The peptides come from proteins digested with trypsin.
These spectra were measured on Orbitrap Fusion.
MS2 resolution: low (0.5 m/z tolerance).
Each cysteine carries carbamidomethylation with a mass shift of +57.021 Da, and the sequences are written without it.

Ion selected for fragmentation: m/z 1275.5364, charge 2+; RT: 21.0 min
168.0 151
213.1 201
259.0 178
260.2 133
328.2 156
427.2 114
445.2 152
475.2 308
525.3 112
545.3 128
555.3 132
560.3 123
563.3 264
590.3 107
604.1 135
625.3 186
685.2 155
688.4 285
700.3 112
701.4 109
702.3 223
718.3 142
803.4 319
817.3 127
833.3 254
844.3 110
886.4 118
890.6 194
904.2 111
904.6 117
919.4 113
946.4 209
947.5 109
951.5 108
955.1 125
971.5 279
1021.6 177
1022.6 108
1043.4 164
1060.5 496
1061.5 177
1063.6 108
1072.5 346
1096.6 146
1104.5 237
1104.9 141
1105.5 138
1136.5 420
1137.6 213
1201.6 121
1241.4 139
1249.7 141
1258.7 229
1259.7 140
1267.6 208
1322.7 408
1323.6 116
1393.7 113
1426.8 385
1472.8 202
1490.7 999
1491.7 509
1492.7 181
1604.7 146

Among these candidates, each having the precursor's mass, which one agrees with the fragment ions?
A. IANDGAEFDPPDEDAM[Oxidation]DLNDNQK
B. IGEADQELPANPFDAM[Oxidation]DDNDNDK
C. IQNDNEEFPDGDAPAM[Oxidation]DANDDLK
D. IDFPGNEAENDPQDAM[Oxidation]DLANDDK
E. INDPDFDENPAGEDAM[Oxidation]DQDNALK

E.

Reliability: confident, 99%
Peak annotations:
1490.7: y(14)+
1491.7: y(14)+ isotope
1060.5: b(9)+
1136.5: y(10)+
1322.7: y(12)+
803.4: y(7)+
688.4: y(6)+
1104.5: y(20)++
702.3: b(6)+
1137.6: y(10)+ isotope
946.4: b(8)+
1267.6: b(12)-H2O+
1061.5: b(9)+ isotope
1021.6: y(9)+
1043.4: b(9)-NH3+
445.2: y(4)+
1604.7: y(15)+
555.3: b(5)+
817.3: b(7)+
560.3: y(5)+
1323.6: y(12)+ isotope
1393.7: y(13)+
947.5: b(8)+ isotope
1022.6: y(9)+ isotope